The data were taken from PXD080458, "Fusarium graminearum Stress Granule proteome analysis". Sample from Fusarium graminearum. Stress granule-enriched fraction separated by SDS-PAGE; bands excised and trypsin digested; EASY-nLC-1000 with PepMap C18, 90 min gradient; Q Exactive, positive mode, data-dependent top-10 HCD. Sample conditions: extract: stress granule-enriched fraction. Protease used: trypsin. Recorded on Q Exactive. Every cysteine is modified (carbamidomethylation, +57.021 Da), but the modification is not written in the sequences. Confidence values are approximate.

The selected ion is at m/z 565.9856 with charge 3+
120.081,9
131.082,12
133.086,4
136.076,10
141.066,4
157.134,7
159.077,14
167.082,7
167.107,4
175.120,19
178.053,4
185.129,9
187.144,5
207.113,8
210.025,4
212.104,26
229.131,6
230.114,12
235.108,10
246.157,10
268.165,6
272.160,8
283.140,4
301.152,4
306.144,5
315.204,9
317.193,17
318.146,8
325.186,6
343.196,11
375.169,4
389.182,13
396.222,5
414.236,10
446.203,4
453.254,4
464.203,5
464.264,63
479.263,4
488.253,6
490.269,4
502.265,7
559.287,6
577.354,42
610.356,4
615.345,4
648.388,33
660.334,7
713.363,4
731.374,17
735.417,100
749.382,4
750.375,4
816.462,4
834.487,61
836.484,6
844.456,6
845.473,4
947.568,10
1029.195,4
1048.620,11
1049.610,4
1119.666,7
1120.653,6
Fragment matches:
y1: 175.12
y2: 246.16
y3: 317.19
y4: 464.26
y5: 577.35
y6: 648.39
y7: 735.42
y8: 834.49
y9: 947.57
y10: 1048.62
y11: 1119.67
b2: 159.08
b3: 230.11
b4: 343.20
b5: 414.24
b8: 749.38
y2-17: 229.13
b2-18: 141.07
b3-18: 212.10
b4-18: 325.19
b5-18: 396.22
b6-18: 559.29
b8-18: 731.37
b9-18: 844.46
a2: 131.08
a4: 315.20
internal AI-28: 157.13
internal AI: 185.13
internal AY-28: 207.11
internal AY: 235.11
internal SAI: 272.16
internal AYA: 306.14
F immonium: 120.08
Y immonium: 136.08
Shortlist:
1) ASAIAYATIVSAIFAAR	confident, 99%
Modified residues: none
Elemental formula: C78H126N20O22
Calculated monoisotopic mass: 1694.9356 Da
Precursor mass error: -0.3 ppm
Bond coverage: 15 of 16
Organism: Gibberella zeae
Order not shown by the fragments: A1-S2